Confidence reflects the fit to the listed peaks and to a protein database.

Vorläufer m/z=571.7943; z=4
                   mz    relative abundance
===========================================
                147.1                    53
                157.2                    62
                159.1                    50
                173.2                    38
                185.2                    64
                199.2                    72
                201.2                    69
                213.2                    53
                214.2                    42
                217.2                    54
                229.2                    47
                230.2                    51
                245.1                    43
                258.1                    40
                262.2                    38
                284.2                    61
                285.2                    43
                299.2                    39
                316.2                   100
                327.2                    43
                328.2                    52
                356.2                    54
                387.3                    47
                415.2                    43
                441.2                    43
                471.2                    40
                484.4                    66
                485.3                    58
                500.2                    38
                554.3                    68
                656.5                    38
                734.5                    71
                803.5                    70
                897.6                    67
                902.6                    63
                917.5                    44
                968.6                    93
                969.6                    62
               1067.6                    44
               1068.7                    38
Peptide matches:
* SGSAADTQAISDIVAYHLSLHK, probability 0.90
Modified residues: none; Monoisotopic mass: 2283.1495 Da; Precursor error: -0.6 ppm; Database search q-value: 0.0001; Precursor neutral mass: 2283.148 Da
Peak identities: 147.1 = y(1)+; 284.2 = y(2)+; 484.4 = y(4)+; 734.5 = y(6)+; 897.6 = y(7)+; 968.6 = y(8)+; 1067.6 = y(9)+; 902.6 = b(10)+; 356.2 = b(5)-H2O+; 471.2 = b(6)-H2O+; 969.6 = y(8)+ iso1; 1068.7 = y(9)+ iso1

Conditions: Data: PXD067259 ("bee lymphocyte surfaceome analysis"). Sample: Apis mellifera. Conditions of this sample: material: hemocytes; extract: cell-surface tryptic shaving peptides. Peptides were produced with trypsin as the protease. Instrument: Orbitrap Exploris 240; fragmentation: HCD. MS2 resolution: low (0.5 m/z tolerance).